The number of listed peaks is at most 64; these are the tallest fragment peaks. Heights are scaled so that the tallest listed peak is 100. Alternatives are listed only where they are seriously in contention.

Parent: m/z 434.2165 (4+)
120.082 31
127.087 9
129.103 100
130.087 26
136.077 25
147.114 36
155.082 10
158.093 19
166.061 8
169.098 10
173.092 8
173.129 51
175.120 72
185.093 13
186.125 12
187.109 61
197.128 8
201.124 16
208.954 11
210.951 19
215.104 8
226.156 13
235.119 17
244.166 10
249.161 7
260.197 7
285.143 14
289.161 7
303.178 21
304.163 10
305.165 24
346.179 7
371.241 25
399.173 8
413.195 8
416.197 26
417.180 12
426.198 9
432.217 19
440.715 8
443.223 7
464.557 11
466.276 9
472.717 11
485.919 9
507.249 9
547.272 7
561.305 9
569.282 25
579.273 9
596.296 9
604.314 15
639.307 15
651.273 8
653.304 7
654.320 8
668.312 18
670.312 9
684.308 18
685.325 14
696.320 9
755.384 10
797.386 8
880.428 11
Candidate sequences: {"DVKPHNVM(+15.99)IDHEQR": 0.99}
Mods: oxidation on M8; Elemental formula: C72H116N24O24S; Calculated mass: 1732.8315 Da; Matched intensity: 33%; Bonds covered: 11 of 13; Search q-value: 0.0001
Peak identities:
- 158.093: y1-NH3
- 175.120: y1
- 187.109: a2
- 215.104: b2
- 285.143: y4^2
- 289.161: b5^2
- 303.178: y2
- 346.179: b6^2
- 432.217: y3
- 440.715: y7-CH4SO^2
- 464.557: y11^3
- 472.717: y7^2
- 507.249: y12^3
- 547.272: y9-CH4SO^2
- 569.282: y4
- 579.273: y9^2
- 684.308: y5
- 696.320: y11^2
- 797.386: y6
- 880.428: y7-CH4SO

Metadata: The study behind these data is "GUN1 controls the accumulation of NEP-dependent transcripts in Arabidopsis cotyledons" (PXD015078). Sample source (organism): Arabidopsis thaliana. Sample details: strain: Col-0; genotype: wild type; material: seedlings (cotyledons); treatment: none (no lincomycin); time: 6 days after sowing; extract: soluble protein fraction. Digestion of the proteins employed trypsin. Instrument: Q Exactive.